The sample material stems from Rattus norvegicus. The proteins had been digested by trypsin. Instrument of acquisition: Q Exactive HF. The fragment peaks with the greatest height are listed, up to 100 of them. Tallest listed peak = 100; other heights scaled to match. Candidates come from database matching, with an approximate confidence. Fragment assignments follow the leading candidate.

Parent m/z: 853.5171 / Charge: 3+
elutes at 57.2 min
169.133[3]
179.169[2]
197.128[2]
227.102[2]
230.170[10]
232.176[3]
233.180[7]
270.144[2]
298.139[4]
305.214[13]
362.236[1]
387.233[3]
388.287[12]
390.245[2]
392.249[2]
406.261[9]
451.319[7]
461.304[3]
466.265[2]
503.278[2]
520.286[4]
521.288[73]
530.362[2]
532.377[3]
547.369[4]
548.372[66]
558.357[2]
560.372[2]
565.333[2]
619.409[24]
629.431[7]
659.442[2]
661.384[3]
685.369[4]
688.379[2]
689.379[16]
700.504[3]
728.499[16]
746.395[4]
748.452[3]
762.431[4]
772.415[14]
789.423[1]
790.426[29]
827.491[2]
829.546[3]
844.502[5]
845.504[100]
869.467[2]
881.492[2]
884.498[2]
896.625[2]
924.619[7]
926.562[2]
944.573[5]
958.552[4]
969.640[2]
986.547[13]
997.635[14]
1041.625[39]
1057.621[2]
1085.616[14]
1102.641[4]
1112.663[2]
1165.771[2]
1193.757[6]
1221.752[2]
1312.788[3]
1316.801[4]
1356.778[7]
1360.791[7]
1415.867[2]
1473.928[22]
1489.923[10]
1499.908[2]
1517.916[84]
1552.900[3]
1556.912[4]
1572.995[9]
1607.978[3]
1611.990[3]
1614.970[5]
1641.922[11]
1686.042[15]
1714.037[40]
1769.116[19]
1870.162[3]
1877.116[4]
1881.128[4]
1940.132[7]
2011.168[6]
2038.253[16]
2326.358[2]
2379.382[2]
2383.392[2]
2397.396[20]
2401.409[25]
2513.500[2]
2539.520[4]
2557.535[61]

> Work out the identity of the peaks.
internal PV-CO (169.133); internal PV (197.128); internal PE (227.102); internal PAT (270.144); internal PEA (298.139); whole tag (305.214); b1 (406.261); y1 (451.319); internal PATPV (466.265); b2-H2O (503.278); b2 (521.288); y2-H2O (530.362); internal VK[+304.2071] (532.377); y2 (548.372); internal PATPVV (565.333); y3 (619.409); internal VK[+304.2071]P (629.431); a4 (661.384); b4 (689.379); internal PVVK[+304.2071] (728.499); y4 (748.452); a5 (762.431); b5-H2O (772.415); b5 (790.426); y5-H2O (827.491); y5 (845.504); b6-H2O (869.467); internal PVVK[+304.2071]PV (924.619); y6-H2O (926.562); y6 (944.573); a7 (958.552); b7 (986.547); y7 (1041.625); a8 (1057.621); b8 (1085.616); y8 (1473.928); a9 (1489.923); b9-H2O (1499.908); b9 (1517.916); y9 (1572.995); b10 (1614.970); a11 (1686.042); b11 (1714.037); y11 (1769.116); y12 (1870.162); b13 (1940.132); b14 (2011.168); y14 (2038.253)

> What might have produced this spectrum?
[+304.2071]-TDPATPVVK[+304.2071]PVPEAPK[+304.2071]
Match confidence: secure

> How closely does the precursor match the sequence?
That is an error of -0.2 ppm, since the calculated m/z is 853.5173.

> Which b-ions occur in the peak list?
b1, b2, b4, b5, b7, b8, b9, b10, b11, b13 and b14.

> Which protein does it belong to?
Protein bassoon (Bsn, O88778), residues 639 to 654.

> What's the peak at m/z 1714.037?
That peak, m/z 1714.037, is b11: the first 11 residues (TDPATPVVKPV), charge 1+.